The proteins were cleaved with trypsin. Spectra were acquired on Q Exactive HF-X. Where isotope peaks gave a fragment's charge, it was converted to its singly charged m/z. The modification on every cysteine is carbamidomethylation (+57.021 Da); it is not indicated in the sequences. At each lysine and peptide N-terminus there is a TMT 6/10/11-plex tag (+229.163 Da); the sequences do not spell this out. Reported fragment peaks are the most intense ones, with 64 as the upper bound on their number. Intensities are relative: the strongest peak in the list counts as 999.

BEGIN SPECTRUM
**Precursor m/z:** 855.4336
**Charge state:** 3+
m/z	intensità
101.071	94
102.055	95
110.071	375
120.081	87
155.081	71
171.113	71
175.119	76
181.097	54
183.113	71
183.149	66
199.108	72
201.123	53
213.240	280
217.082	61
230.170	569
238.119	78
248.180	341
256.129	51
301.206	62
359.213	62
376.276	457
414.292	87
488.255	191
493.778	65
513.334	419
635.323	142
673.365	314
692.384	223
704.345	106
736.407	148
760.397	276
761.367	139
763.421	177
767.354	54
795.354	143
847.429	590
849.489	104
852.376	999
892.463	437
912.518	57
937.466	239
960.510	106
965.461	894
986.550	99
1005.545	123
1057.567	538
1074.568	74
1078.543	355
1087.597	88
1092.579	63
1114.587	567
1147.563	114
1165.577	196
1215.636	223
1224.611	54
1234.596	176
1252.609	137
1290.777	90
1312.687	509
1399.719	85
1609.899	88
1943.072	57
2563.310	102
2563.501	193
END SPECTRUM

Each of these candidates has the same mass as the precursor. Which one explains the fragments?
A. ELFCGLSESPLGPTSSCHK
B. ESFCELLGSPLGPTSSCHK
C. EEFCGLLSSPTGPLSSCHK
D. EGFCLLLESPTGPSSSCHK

Candidate C. b and y ions with a match: 11 for A, 11 for B, 20 for C and 6 for D.

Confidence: 0.99
Fragment matches: 852.376 [b5]; 965.461 [b6]; 847.429 [y5]; 230.170 [cleaved tag]; 1114.587 [y8]; 1057.567 [y7]; 1312.687 [y10]; 376.276 [y1]; 513.334 [y2]; 110.071 [imm. H]; 1078.543 [b7]; 673.365 [y3]; 760.397 [y4]; 937.466 [a6]; 1215.636 [y9]; 1165.577 [b8]; 488.255 [b2]; 1234.596 [b9-18]; 795.354 [b4]; 635.323 [b3]; 1252.609 [b9]; 1147.563 [b8-18]; 960.510 [y6]; 102.055 [imm. E]; 120.081 [imm. F]; 1399.719 [y11]; 238.119 [internal-PTG-18]; 199.108 [internal-PT]; 171.113 [internal-GL]; 183.113 [internal-LS-18]; 155.081 [internal-GP]; 359.213 [b1]; 1224.611 [a9]; 181.097 [internal-PT-18]; 767.354 [a4]; 201.123 [internal-LS]; 256.129 [internal-PTG]